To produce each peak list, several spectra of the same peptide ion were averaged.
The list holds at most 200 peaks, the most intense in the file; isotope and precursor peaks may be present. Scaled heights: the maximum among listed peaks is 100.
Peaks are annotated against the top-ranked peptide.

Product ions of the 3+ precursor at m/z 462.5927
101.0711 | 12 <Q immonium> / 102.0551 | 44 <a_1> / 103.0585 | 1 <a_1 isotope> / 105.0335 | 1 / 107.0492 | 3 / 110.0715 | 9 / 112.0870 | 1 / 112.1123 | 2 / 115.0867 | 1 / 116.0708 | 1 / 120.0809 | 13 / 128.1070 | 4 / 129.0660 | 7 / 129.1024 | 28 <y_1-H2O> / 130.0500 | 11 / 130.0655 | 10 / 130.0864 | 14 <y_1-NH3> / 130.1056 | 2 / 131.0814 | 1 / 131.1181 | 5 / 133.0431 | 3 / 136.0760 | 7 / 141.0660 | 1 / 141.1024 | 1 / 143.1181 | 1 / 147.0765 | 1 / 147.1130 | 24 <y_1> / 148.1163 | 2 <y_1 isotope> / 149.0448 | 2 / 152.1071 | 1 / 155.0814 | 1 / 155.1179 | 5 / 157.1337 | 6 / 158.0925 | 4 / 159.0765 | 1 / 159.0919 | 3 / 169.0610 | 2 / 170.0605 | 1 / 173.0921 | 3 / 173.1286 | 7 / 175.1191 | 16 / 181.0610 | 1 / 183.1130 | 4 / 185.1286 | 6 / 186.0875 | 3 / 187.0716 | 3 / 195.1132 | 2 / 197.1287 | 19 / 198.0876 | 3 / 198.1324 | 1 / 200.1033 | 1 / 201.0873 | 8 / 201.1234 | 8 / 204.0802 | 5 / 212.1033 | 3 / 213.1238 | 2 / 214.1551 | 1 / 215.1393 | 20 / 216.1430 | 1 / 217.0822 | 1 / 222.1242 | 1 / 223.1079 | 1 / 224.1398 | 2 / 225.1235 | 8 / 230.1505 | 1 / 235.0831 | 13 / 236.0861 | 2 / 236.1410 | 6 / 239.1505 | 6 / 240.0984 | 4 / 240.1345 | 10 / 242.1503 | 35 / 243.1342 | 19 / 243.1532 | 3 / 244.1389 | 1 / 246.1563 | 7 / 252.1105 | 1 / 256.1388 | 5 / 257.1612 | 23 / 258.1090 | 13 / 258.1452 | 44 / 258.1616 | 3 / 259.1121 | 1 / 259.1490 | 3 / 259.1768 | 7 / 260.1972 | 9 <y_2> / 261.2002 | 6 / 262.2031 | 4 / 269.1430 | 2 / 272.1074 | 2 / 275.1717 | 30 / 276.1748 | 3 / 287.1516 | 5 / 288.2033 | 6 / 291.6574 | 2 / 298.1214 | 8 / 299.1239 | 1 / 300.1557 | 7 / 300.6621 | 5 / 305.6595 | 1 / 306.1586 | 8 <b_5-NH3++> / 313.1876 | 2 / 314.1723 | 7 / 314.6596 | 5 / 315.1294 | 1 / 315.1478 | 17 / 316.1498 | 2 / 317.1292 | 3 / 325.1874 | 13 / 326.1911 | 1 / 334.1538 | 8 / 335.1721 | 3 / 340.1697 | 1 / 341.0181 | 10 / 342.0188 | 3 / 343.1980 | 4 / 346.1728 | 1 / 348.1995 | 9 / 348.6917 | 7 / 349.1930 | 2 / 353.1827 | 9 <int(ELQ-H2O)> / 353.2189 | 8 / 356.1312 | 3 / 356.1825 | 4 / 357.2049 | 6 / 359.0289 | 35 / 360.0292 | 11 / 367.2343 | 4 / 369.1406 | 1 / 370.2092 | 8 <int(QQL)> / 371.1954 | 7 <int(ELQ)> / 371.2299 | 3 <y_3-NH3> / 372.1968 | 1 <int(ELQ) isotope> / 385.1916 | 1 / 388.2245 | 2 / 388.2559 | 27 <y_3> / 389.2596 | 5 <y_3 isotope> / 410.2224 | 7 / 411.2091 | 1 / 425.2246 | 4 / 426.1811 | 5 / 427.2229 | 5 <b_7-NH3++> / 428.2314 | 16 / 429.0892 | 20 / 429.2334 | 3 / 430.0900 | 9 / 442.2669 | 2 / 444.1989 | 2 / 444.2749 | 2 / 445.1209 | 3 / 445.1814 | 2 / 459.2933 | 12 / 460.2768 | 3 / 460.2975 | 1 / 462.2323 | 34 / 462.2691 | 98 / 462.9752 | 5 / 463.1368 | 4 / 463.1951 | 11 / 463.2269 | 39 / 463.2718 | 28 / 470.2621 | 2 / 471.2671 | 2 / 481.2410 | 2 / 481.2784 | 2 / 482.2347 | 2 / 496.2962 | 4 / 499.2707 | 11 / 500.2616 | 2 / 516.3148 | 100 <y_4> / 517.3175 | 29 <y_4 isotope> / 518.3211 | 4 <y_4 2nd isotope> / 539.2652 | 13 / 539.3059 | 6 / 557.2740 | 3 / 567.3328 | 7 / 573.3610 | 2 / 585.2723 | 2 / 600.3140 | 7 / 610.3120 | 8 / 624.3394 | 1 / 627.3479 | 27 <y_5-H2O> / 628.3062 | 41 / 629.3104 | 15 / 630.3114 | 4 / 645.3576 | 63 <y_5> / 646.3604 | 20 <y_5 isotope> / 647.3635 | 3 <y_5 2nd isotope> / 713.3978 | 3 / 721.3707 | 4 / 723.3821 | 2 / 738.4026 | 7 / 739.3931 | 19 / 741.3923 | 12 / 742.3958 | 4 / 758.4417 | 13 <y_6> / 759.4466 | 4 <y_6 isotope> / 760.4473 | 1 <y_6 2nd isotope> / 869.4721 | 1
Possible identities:
1. EELQKLEQQLK: strong, 95%
Modified residues: none | Formula: C60H104N16O21 | Matched intensity: 28% | Protein match: Cilia- and flagella-associated protein 58 (CFAP58, Q5T655) | Protein positions: 251-261 | Organism: Homo sapiens | Residues whose order the peaks leave open: E1-K5

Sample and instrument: Origin (species): Homo sapiens. How were the ions fragmented? By HCD.